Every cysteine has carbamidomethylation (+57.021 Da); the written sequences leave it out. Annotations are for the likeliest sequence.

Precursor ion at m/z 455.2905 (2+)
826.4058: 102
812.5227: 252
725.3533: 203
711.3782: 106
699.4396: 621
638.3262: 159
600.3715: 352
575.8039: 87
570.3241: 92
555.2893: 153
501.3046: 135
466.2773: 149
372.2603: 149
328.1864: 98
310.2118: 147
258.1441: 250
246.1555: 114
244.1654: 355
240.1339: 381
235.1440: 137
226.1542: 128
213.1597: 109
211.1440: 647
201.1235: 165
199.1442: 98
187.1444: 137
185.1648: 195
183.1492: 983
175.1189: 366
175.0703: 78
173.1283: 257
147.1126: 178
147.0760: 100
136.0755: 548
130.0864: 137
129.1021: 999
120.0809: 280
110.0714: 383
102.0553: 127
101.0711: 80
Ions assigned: 147.1126 y1+, 244.1654 y2+, 372.2603 y3+, 501.3046 y4+, 600.3715 y5+, 699.4396 y6+, 812.5227 y7+, 211.1440 b2+, 310.2118 b3+, 129.1021 y1-H2O+, 130.0864 y1-NH3+, 226.1542 y2-H2O+, 183.1492 a2+, 328.1864 int VVE, 102.0553 Imm-E
Possible peptides:
1. PLVVEKPK [firm, 99%]
Calculated monoisotopic mass: 908.5695 Da; Intensity explained: 53%; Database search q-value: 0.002; From protein: Eukaryotic translation initiation factor 3 subunit C (DPMN_006469, A0A9D4MRZ6); Protein positions: 340-347; Measured neutral mass: 908.566 Da; Peptide ends: one end was not made by the enzyme; Order taken from the database: none

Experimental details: organism=Dreissena rostriformis bugensis. Recorded for this sample: material: digestive gland. Protease for the digest: trypsin. Acquisition instrument: Q Exactive HF-X.